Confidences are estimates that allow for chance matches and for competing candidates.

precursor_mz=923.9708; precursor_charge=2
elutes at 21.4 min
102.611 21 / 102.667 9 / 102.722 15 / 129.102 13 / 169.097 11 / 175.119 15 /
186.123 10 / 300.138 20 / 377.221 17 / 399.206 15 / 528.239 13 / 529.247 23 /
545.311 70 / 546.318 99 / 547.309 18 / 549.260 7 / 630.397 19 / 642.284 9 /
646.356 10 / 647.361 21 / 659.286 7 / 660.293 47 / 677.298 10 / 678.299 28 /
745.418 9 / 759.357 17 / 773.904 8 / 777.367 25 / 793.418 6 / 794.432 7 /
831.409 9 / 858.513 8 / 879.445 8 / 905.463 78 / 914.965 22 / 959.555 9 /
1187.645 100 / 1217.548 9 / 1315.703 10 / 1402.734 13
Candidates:
- GKDGSSQPMTLDVKLDR (firm, 99%)
Molecular formula: C76H131N23O28S; Theoretical neutral mass: 1845.9255 Da; Error: +0.9 ppm; Share of listed intensity explained: 36%; Bond coverage: 10 of 16; From protein: Trypsin-like protein serine protease typically periplasmic contain C-terminal PDZ domain-like protein (Amuc_0670, B2UPX2); Location: 356-372; Taxon: Akkermansia muciniphila; Observed mass: 1845.927 Da; Order not shown by the fragments: G1-K2, G4-S5, P8-M9, V13-D16
Fragment annotation:
y1	175.119
y5	630.397
y6	745.418
y7	858.513
y8	959.555
y10	1187.645
y11	1315.703
y12	1402.734
y14^2	773.904
y15^2	831.409
b2	186.123
b7	660.293
b12	1217.548
b2-NH3	169.097
b7-H2O	642.284
parent-H2O^2	914.965

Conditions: The sample under study is from Akkermansia muciniphila ATCC BAA-835. The sample: strain: MucT (ATCC BAA-835); material: cells; medium: basal medium; treatment: vehicle control; time: 21 h. The enzyme used for digestion was trypsin. Precursors were fragmented using HCD; instrument: Orbitrap Exploris 480.